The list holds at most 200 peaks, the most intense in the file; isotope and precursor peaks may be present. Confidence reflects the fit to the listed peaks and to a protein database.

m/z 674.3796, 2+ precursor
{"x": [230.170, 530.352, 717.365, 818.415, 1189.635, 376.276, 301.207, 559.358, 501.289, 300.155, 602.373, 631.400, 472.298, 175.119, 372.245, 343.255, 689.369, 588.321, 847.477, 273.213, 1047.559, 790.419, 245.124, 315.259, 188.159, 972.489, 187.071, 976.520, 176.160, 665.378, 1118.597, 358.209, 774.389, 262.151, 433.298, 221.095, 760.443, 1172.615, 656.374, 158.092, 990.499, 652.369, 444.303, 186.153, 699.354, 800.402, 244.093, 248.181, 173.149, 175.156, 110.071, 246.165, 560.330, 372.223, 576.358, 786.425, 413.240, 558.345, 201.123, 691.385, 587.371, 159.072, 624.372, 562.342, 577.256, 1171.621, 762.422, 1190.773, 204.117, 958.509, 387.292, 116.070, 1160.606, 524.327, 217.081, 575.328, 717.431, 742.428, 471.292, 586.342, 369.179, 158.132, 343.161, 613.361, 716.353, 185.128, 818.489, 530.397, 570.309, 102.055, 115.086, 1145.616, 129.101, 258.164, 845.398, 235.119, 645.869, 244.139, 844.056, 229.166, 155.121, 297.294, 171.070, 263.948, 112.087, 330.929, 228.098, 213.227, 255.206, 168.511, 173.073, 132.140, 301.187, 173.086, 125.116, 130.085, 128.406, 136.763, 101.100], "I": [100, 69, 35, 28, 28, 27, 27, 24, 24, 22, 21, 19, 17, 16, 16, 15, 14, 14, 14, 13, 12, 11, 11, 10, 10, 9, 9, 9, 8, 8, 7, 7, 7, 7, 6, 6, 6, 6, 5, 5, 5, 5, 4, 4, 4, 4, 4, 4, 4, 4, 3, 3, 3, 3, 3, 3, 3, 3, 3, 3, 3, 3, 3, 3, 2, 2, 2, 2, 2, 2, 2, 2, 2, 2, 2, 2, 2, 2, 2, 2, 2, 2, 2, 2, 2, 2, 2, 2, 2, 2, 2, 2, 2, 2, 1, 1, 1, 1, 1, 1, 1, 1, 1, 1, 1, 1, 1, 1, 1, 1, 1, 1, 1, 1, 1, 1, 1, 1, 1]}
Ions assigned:
376.276	y1
433.298	y2
530.352	y3
631.400	y4
760.443	y5
847.477	y6
976.520	y7
1047.559	y8
301.207	b1
372.245	b2
501.289	b3
588.321	b4
717.365	b5
818.415	b6
972.489	b8
742.428	y5-H2O
958.509	y7-H2O
570.309	b4-H2O
699.354	b5-H2O
800.402	b6-H2O
273.213	a1
560.330	a4
689.369	a5
790.419	a6
665.378	parent-H2O^2
217.081	internal ES
102.055	imm. E
230.170	cleaved tag
Leading candidate: (tmt)-AAESETPGK(tmt), 99%
PTMs: a TMT 6/10/11-plex tag on the N-terminus and a TMT 6/10/11-plex tag on K9
Calculated monoisotopic mass: 1346.7447 Da
Share of listed intensity explained: 55%
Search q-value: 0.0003
Source protein: Ribosomal L1 domain-containing protein 1 (RSL1D1, O76021)
Position in protein: 418-426
Species: Homo sapiens
Precursor neutral mass: 1346.745 Da

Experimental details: This sample is of Homo sapiens origin. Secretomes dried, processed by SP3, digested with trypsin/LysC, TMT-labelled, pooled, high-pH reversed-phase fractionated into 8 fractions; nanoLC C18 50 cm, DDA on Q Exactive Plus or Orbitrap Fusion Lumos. Recorded for this sample: material: secretome (cell culture supernatant). Protein cleavage by trypsin.